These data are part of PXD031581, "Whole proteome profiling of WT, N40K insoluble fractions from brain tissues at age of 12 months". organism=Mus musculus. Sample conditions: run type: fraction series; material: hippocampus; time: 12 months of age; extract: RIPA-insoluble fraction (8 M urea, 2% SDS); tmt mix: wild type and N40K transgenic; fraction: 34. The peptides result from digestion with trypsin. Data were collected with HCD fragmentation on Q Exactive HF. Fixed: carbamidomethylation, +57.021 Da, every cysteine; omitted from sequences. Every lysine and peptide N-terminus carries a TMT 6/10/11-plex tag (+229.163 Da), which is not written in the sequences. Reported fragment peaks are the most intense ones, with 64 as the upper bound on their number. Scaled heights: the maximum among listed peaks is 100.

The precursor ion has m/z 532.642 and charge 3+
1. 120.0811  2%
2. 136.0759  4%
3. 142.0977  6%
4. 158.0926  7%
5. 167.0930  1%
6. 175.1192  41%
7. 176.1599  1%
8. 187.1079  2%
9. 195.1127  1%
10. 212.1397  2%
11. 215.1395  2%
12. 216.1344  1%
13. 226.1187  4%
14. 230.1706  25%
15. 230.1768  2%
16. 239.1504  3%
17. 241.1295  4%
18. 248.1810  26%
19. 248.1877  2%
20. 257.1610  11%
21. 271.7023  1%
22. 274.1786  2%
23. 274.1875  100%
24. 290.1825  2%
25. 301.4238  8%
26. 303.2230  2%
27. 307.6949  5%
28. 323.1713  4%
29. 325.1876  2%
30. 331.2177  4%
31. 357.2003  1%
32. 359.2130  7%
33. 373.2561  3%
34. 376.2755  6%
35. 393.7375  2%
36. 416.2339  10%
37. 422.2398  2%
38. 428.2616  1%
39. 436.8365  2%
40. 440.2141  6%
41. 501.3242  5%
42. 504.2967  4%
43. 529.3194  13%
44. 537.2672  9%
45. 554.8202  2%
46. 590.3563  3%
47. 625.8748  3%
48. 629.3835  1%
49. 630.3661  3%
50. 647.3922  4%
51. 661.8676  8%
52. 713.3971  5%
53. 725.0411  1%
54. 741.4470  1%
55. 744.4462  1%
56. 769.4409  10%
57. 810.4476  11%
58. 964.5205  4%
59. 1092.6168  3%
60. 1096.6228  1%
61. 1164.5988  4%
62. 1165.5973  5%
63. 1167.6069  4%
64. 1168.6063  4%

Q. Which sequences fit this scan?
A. EGITRPPQVDVR
Reliability: 0.99

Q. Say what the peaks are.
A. y1-NH3 = 158.09, y1 = 175.12, y3^2 = 195.11, int. IT = 215.14, int. PQ = 226.12, cleaved tag = 230.17, y2-NH3 = 257.16, y2 = 274.19, int. PPQ = 323.17, int. PQV = 325.19, a1 = 331.22, y6^2 = 357.20, b1 = 359.21, b5^2 = 393.74, b2 = 416.23, int. PPQV = 422.24, int. GITR = 428.26, int. PQVD = 440.21, a3 = 501.32, b3 = 529.32, int. PPQVD = 537.27, b8^2 = 554.82, b4 = 630.37, b10^2 = 661.87, y6 = 713.40, b5-NH3 = 769.44, y7 = 810.45

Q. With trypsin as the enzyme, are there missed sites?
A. Missed sites: 0.

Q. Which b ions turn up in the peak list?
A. b1, b2, b3, b4, b5, b8 and b10.

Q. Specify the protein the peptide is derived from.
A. SR-related and CTD-associated factor 8 (Scaf8, Q6DID3), residues 1023 to 1034.